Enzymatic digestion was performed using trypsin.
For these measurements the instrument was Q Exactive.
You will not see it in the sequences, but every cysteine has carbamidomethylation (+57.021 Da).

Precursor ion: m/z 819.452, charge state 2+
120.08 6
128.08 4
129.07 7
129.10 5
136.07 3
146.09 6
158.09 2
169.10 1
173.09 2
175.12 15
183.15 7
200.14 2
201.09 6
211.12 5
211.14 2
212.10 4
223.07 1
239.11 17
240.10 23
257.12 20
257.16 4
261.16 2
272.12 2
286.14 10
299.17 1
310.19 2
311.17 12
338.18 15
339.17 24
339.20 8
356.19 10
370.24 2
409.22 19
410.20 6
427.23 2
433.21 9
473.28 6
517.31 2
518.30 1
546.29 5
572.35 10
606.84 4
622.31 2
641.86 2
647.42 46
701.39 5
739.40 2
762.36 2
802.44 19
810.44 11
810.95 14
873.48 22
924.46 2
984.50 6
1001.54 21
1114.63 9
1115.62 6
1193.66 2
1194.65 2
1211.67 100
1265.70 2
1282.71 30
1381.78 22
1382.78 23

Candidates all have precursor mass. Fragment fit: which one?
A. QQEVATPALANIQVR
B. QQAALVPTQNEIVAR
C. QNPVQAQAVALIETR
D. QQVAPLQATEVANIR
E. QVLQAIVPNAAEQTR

QQVAPLQATEVANIR, candidate D. Series b and y, matched ions: 3 for A, 4 for B, 2 for C, 14 for D and 1 for E.

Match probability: 99%
Identified fragments: 175.12 = y(1)+, 473.28 = y(4)+, 572.35 = y(5)+, 701.39 = y(6)+, 802.44 = y(7)+, 873.48 = y(8)+, 1001.54 = y(9)+, 1211.67 = y(11)+, 1282.71 = y(12)+, 641.86 = y(12)++, 1381.78 = y(13)+, 257.12 = b(2)+, 356.19 = b(3)+, 427.23 = b(4)+, 158.09 = y(1)-NH3+, 984.50 = y(9)-NH3+, 1193.66 = y(11)-H2O+, 1194.65 = y(11)-NH3+, 239.11 = b(2)-H2O+, 240.10 = b(2)-NH3+, 338.18 = b(3)-H2O+, 339.17 = b(3)-NH3+, 409.22 = b(4)-H2O+, 410.20 = b(4)-NH3+, 810.44 = parent-H2O++, 169.10 = int. AP, 173.09 = int. AT, 183.15 = int. PL-CO, 211.14 = int. PL, 299.17 = int. QVA, 339.20 = int. PLQ, 810.95 = parent-H2O++ 13C, 1382.78 = y(13)+ 13C